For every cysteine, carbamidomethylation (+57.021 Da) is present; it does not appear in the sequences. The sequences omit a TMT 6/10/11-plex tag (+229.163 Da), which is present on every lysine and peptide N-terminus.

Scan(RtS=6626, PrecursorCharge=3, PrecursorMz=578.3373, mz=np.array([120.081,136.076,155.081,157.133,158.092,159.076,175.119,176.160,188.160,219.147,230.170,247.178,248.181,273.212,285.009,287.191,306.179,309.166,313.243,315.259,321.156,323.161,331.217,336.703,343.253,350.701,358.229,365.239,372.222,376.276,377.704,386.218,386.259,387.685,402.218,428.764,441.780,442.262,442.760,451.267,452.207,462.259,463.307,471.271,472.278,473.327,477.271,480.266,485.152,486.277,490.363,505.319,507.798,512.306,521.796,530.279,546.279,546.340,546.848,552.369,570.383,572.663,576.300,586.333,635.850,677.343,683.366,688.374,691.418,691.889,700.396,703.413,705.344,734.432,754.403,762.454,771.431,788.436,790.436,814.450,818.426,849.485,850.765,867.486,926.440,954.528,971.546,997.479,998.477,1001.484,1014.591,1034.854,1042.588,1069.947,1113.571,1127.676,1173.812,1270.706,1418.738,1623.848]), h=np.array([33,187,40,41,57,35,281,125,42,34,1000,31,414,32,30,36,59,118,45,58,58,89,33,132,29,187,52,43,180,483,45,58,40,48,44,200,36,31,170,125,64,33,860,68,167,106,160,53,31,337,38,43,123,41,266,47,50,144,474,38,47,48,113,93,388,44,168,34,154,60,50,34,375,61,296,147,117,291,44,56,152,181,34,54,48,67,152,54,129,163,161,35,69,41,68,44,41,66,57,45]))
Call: QRGEALSALDSK - secure
Modifications: only the fixed ones
Molecular formula: C68[13C]8H131N19[15N]2O24
Monoisotopic mass: 1731.9885 Da
Source protein: Vesicle-trafficking protein SEC22b (SEC22B, O75396)
Organism: Homo sapiens
Order taken from the database: R2-E4, L9-D10
Labelled peaks: 230.170 = intact tag, 463.307 = y2, 376.276 = y1, 635.850 = b10++, 486.277 = b7++, 754.403 = b5-NH3, 521.796 = b8++, 350.701 = b4++, 849.485 = y6, 442.760 = b6++, 683.366 = b4-NH3, 1014.591 = a8, 477.271 = b7-H2O++, 691.418 = y4, 971.546 = b7, 762.454 = y5, 771.431 = b5, 1042.588 = b8, 954.528 = b7-NH3, 1270.706 = b10, 386.218 = b5++, 867.486 = b6-NH3, 358.229 = b1, 700.396 = b4, 572.663 = prec-NH3+++, 377.704 = b5-NH3++

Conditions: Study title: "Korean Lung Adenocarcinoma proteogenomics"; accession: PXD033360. This one is from Homo sapiens. Sample conditions: material: lung tissue; clinical group: never-smoker lung adenocarcinoma without EGFR or ALK alteration; extract: tryptic peptides, high-pH reversed-phase fraction, global proteome; fraction: 12. The digest was prepared with trypsin. MS/MS on Q Exactive, fragmentation by HCD.